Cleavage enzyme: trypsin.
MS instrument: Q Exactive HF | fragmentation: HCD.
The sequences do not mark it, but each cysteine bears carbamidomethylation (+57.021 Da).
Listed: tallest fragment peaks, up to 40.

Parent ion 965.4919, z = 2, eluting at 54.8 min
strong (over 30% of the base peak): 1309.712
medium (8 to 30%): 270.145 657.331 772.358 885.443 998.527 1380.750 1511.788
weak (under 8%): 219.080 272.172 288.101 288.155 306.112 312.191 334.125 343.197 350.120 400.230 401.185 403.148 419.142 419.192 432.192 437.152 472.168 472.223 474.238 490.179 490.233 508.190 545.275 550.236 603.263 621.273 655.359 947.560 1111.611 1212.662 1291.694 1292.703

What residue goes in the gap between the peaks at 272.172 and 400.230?
The spacing comes out at 128.058. That corresponds to glutamine (Q), residue mass 128.059.

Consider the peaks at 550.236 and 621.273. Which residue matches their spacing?
Taking the difference yields 71.037, in agreement with alanine (A), residue mass 71.037.

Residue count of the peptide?
Residues: 17.

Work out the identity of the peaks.
219.080 = int. SM, 270.145 = b(3)-H2O+, 272.172 = y(2)+, 288.101 = int. SSM-H2O, 288.155 = b(3)+, 306.112 = int. SSM, 312.191 = int. PTI, 334.125 = int. MMA, 350.120 = int. SMM, 400.230 = y(3)+, 401.185 = b(4)-H2O+, 419.192 = b(4)+, 437.152 = int. SSMM, 550.236 = b(5)+, 603.263 = b(6)-H2O+, 621.273 = b(6)+, 655.359 = y(11)++, 657.331 = y(5)+, 772.358 = y(6)+, 885.443 = y(7)+, 998.527 = y(8)+, 1111.611 = y(9)+, 1212.662 = y(10)+, 1291.694 = y(11)-H2O+, 1292.703 = y(11)-H2O+ iso1, 1309.712 = y(11)+, 1380.750 = y(12)+, 1511.788 = y(13)+

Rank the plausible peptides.
LSSMMAPTILLDQEQPR
Chance of being right: 99%
Also possible: n/a